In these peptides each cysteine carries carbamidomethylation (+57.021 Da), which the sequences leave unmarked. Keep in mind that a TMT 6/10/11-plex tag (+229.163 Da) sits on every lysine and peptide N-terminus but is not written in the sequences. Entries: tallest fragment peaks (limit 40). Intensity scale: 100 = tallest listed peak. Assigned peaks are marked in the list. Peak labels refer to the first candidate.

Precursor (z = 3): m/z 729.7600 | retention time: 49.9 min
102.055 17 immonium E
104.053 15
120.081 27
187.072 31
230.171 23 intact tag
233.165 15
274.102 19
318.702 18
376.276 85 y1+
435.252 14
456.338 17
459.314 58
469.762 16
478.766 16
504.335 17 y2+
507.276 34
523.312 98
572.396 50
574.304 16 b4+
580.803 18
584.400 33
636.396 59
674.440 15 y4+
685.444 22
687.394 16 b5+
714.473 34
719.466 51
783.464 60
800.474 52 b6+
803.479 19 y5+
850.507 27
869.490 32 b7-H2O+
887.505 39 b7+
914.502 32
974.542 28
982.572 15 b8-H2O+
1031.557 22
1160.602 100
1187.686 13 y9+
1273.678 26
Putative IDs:
1. SAADLLSLPSTVEGLQK - 0.99
Elemental formula: C91[13C]8H169N21[15N]2O31
Calculated monoisotopic mass: 2186.2564 Da
Error: +0.8 ppm
Intensity explained: 28%
Bonds covered: 9 of 16
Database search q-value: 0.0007
Protein's organism: Rattus norvegicus
Measured neutral mass: 2186.258 Da
Residues the ladder does not order: S1-D4, P9-V12, G14-L15

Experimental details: The sample comes from Rattus norvegicus. Sample details: material: adenohypophysis; multiplexed conditions: negative control and GnRH (gonadorelin) treated. Protein cleavage by trypsin. Spectra from Q Exactive HF, fragmentation method HCD.